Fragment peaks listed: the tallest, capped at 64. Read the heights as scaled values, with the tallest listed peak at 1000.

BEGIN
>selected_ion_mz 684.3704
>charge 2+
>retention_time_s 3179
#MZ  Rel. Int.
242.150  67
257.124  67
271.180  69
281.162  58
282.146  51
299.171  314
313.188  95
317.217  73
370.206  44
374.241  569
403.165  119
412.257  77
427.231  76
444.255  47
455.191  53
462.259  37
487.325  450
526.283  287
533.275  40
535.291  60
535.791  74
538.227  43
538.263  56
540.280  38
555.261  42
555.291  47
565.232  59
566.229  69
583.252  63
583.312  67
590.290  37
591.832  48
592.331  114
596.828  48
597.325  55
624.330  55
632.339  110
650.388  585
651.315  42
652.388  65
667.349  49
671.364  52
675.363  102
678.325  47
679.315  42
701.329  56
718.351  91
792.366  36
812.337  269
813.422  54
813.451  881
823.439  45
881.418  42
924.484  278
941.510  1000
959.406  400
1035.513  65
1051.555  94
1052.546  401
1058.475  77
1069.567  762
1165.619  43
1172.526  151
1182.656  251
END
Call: NALQQYYIGGLK
Confidence in the match: very strong
Theoretical neutral mass: 1366.7245 Da
Bond coverage: 8 of 11
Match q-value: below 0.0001
Identified fragments:
317.217	y3
374.241	y4
487.325	y5
650.388	y6
813.451	y7
941.510	y8
1069.567	y9
535.291	y9^2
1182.656	y10
591.832	y10^2
299.171	b3
427.231	b4
555.291	b5
718.351	b6
881.418	b7
924.484	y8-17
1052.546	y9-17
1165.619	y10-17
583.312	y10-17^2
281.162	b3-18
282.146	b3-17
538.263	b5-17
701.329	b6-17
271.180	a3
675.363	p-18^2
242.150	internal LQ
257.124	internal QQ
313.188	internal ALQ
370.206	internal LQQ
455.191	internal QYY
533.275	internal LQQY
583.252	internal QQYY
535.791	y9^2+i

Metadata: Species of origin: Adineta vaga. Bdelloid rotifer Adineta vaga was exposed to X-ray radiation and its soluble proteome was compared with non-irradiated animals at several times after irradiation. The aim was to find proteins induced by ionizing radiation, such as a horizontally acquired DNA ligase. Experimental condition: material: whole animal soluble protein extract. Digested with trypsin. Spectrometer: timsTOF Pro.